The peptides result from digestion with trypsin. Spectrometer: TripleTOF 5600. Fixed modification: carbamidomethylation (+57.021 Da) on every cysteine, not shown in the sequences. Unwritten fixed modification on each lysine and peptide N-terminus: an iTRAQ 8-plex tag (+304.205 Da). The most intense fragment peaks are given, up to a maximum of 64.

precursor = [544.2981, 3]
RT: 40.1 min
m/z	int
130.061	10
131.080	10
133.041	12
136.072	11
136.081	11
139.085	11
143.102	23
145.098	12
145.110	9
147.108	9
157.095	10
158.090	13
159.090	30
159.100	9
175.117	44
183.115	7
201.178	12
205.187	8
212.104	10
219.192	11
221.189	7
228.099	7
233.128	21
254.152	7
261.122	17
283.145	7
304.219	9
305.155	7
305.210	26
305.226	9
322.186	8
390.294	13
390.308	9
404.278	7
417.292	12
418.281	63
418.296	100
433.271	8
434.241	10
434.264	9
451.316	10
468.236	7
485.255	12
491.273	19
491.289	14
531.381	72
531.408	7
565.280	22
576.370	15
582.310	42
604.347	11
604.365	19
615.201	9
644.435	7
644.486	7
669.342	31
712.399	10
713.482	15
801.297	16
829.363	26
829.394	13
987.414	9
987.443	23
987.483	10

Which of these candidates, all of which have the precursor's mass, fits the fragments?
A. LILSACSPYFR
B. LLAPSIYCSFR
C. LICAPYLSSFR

A fits best. Number of matched b and y ions: 9 for A, 4 for B and 4 for C.

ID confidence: confident
Annotation: 175.117: y_1; 322.186: y_2; 485.255: y_3; 582.310: y_4; 669.342: y_5; 829.363: y_6; 987.443: y_8; 418.296: b_1; 531.381: b_2; 158.090: y_1-NH3; 565.280: y_4-NH3; 283.145: y_4-NH3++; 713.482: b_4-H2O; 390.308: a_1; 233.128: internal PY-CO; 261.122: internal PY; 133.041: imm. C(cam); 305.210: tag ion